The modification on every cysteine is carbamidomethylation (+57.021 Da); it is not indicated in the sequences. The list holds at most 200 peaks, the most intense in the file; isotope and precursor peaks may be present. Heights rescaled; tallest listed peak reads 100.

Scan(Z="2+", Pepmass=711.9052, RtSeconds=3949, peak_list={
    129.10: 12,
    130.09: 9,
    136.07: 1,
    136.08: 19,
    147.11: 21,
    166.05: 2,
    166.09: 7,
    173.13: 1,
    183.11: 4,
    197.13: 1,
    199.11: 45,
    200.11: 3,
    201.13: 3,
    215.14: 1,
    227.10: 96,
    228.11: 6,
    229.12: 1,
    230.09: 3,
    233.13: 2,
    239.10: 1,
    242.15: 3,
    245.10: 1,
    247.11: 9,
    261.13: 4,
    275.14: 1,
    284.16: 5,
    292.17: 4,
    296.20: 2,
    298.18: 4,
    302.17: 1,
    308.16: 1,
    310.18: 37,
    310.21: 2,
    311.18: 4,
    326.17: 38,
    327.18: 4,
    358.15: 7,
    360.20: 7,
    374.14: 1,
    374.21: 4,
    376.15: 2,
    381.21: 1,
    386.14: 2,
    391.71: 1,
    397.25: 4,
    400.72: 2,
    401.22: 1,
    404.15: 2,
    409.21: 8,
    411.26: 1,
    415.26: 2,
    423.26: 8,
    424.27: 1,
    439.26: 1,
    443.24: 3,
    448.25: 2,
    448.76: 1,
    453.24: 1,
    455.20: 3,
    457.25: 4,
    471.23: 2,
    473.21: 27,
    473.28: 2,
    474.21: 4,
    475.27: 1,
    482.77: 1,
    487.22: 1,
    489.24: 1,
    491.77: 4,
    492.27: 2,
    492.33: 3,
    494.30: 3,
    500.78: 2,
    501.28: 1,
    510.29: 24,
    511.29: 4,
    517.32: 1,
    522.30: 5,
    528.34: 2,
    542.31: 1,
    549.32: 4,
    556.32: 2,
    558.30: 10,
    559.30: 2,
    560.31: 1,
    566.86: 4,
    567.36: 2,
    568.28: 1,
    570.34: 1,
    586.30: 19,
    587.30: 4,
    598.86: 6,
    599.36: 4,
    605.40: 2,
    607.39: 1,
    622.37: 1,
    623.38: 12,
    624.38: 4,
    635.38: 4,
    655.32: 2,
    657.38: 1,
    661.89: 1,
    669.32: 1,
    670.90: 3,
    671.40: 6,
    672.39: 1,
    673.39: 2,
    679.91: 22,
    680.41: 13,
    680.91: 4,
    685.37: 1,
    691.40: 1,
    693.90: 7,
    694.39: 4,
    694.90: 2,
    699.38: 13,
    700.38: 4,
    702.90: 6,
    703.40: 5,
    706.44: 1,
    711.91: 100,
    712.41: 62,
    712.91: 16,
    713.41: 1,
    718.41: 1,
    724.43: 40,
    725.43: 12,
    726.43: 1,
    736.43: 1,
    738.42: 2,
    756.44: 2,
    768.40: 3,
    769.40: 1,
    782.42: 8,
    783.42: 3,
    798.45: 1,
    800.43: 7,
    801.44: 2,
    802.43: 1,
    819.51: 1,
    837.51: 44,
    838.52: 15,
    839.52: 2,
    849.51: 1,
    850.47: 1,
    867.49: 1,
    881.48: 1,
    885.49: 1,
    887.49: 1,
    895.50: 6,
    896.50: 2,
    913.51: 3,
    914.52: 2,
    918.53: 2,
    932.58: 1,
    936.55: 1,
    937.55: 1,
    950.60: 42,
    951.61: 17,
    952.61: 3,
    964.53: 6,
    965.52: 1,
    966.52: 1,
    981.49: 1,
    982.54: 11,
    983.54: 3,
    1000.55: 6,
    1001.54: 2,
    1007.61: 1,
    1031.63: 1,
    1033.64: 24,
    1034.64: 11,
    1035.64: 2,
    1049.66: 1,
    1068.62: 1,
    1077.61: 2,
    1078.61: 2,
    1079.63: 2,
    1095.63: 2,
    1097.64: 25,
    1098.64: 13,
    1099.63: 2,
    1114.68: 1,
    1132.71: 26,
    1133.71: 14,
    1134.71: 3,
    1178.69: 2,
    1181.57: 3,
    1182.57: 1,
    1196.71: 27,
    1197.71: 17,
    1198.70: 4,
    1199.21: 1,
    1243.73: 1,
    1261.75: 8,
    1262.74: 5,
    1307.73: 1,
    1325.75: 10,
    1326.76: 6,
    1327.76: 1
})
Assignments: 147.11 is y(1), 310.18 is y(2), 423.26 is y(3), 510.29 is y(4), 623.38 is y(5), 724.43 is y(6), 837.51 is y(7), 950.60 is y(8), 1097.64 is y(9), 549.32 is y(9)++, 1196.71 is y(10), 598.86 is y(10)++, 1325.75 is y(11), 227.10 is b(2), 326.17 is b(3), 473.21 is b(4), 586.30 is b(5), 699.38 is b(6), 800.43 is b(7), 913.51 is b(8), 1000.55 is b(9), 129.10 is y(1)-H2O, 130.09 is y(1)-NH3, 292.17 is y(2)-H2O, 819.51 is y(7)-H2O, 932.58 is y(8)-H2O, 1033.64 is y(9)-CH4SO, 1079.63 is y(9)-H2O, 517.32 is y(9)-CH4SO++, 1132.71 is y(10)-CH4SO, 1178.69 is y(10)-H2O, 566.86 is y(10)-CH4SO++, 1261.75 is y(11)-CH4SO, 1307.73 is y(11)-H2O, 308.16 is b(3)-H2O, 409.21 is b(4)-CH4SO, 455.20 is b(4)-H2O, 522.30 is b(5)-CH4SO, 568.28 is b(5)-H2O, 635.38 is b(6)-CH4SO, 736.43 is b(7)-CH4SO, 782.42 is b(7)-H2O, 849.51 is b(8)-CH4SO, 895.50 is b(8)-H2O, 936.55 is b(9)-CH4SO, 982.54 is b(9)-H2O, 1095.63 is b(10)-H2O, 199.11 is a(2), 298.18 is a(3), 558.30 is a(5), 679.91 is precursor-CH4SO++, 702.90 is precursor-H2O++, 711.91 is precursor++, 173.13 is internal LS-CO, 183.11 is internal LS-H2O, 197.13 is internal LT-H2O, 201.13 is internal LS, 215.14 is internal LT, 229.12 is internal EV, 233.13 is internal M[Oxidation]L-CO, 247.11 is internal VM[Oxidation], 261.13 is internal M[Oxidation]L, 284.16 is internal TLS-H2O, 302.17 is internal TLS, 358.15 is internal EVM[Oxidation]-H2O, 360.20 is internal VM[Oxidation]L, 374.21 is internal M[Oxidation]LL, 376.15 is internal EVM[Oxidation], 415.26 is internal LTLS, 475.27 is internal M[Oxidation]LLT, 489.24 is internal EVM[Oxidation]L, 136.08 is imm(Y), 200.11 is a(2) iso1, 228.11 is b(2) iso1, 311.18 is y(2) iso1, 327.18 is b(3) iso1, 424.27 is y(3) iso1, 474.21 is b(4) iso1, 511.29 is y(4) iso1, 559.30 is a(5) iso1, 560.31 is a(5) iso2, 567.36 is y(10)-CH4SO++ iso1, 587.30 is b(5) iso1, 599.36 is y(10)++ iso1, 624.38 is y(5) iso1, 680.41 is precursor-CH4SO++ iso1, 680.91 is precursor-CH4SO++ iso2, 700.38 is b(6) iso1, 703.40 is precursor-H2O++ iso1, 712.41 is precursor++ iso1, 712.91 is precursor++ iso2, 713.41 is precursor++ iso3, 725.43 is y(6) iso1, 726.43 is y(6) iso2, 783.42 is b(7)-H2O iso1, 801.44 is b(7) iso1, 838.52 is y(7) iso1, 839.52 is y(7) iso2, 896.50 is b(8)-H2O iso1, 914.52 is b(8) iso1, 937.55 is b(9)-CH4SO iso1, 951.61 is y(8) iso1, 952.61 is y(8) iso2, 983.54 is b(9)-H2O iso1, 1034.64 is y(9)-CH4SO iso1, 1035.64 is y(9)-CH4SO iso2, 1098.64 is y(9) iso1, 1133.71 is y(10)-CH4SO iso1, 1134.71 is y(10)-CH4SO iso2, 1197.71 is y(10) iso1, 1326.76 is y(11) iso1, 1327.76 is y(11) iso2
Best match: PEVM[Oxidation]LLTLSLYK
How sure: firm
Molecular formula: C66H111N13O19S | Calculated mass: 1421.7840 Da | Mass error: +8.3 ppm | Cleavages seen: 11 of 11 | Precursor neutral mass: 1421.796 Da

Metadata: The biological material was derived from Homo sapiens. Fragmented using HCD.